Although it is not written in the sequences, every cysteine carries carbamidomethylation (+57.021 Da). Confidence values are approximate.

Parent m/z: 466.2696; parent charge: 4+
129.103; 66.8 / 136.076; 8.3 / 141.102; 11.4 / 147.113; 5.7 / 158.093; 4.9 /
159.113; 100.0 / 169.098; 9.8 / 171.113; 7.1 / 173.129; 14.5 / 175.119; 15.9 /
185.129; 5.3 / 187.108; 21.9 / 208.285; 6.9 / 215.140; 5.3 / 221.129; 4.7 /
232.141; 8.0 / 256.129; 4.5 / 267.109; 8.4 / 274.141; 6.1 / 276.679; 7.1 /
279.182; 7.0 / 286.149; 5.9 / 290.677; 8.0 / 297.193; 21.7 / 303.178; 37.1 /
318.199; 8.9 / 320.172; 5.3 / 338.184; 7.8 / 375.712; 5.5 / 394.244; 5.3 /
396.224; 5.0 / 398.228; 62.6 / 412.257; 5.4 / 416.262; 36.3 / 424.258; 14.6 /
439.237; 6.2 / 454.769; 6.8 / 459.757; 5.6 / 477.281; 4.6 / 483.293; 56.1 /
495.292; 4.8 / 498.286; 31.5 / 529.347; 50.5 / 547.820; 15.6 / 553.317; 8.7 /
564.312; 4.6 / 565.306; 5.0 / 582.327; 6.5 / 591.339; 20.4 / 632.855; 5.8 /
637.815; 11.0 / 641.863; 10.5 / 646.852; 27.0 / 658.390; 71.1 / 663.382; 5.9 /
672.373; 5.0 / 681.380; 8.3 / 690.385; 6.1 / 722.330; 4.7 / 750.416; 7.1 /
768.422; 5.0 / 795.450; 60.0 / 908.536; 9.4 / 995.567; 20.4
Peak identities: y1-NH3 at 158.093; a2 at 159.113; b2-H2O at 169.098; y1 at 175.119; int(IA) at 185.129; b2 at 187.108; y2 at 232.141; y3-NH3 at 286.149; b6²⁺ at 290.677; b3-H2O at 297.193; y3 at 303.178; int(SIH-H2O) at 320.172; int(SIH) at 338.184; b4-H2O at 394.244; b4 at 412.257; y4 at 416.262; b5 at 483.293; y5 at 529.347; y11-H2O²⁺ at 582.327; y11²⁺ at 591.339; y12-H2O²⁺ at 632.855; y12²⁺ at 641.863; b7-H2O at 663.382; y13²⁺ at 690.385
Possible identities:
- SVKPAPTTVSIHDLIAGR 99%
Elemental formula: C82H140N24O25
Calculated monoisotopic mass: 1861.0421 Da
Precursor mass error: +3.8 ppm
Intensity explained: 44%
Cleavages seen: 10 of 17
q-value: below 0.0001

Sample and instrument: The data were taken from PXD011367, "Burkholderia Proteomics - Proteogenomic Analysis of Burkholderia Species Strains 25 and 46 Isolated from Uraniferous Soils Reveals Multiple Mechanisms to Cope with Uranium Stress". In terms of species, the sample is from Burkholderia sp. H5.7(2011). Conditions of this sample: strain: SRS-46; genome: SAMN08567954; material: cells; treatment: uranyl nitrate; dose: 1000 µM uranium; time: 1 day; medium: 4 M medium with 0.04% yeast extract. Digestion: trypsin. MS used: Q Exactive.